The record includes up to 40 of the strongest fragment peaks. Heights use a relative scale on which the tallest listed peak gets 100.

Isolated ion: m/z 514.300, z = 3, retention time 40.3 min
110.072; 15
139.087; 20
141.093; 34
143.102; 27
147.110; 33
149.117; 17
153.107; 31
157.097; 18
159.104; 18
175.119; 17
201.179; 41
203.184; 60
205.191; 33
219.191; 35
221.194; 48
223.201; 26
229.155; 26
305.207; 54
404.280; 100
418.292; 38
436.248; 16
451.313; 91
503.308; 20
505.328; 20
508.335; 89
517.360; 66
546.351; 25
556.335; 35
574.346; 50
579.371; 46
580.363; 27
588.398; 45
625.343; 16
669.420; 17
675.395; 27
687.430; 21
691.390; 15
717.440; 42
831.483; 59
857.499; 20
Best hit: [+304.2054]-VIAENMAGK[+304.2054] (confident, 99%)
Molecular formula: C53[13C]14H117N17[15N]2O19S
Calculated mass: 1539.8904 Da
Explained intensity: 37%
Cleavages seen: 8 of 8
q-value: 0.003
Precursor neutral mass: 1539.878 Da
Peaks accounted for:
ion	m/z
b(1)+	404.28
y(1)+	451.31
y(2)+	508.34
b(2)+	517.36
y(3)+	579.37
b(3)+	588.40
b(4)+	717.44
b(5)+	831.48

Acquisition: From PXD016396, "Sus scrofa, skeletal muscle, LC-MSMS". The sample comes from Sus scrofa domesticus. Experimental condition: run type: fraction series; strain: Duroc x Landrace x Large White crossbred; material: longissimus dorsi skeletal muscle; multiplexed diets: control (1.31% lysine), lysine deficiency (0.83% lysine), lysine rescue, pooled reference; fraction: 14. Digestion enzyme: trypsin. Instrument = Orbitrap Fusion; fragmentation = HCD.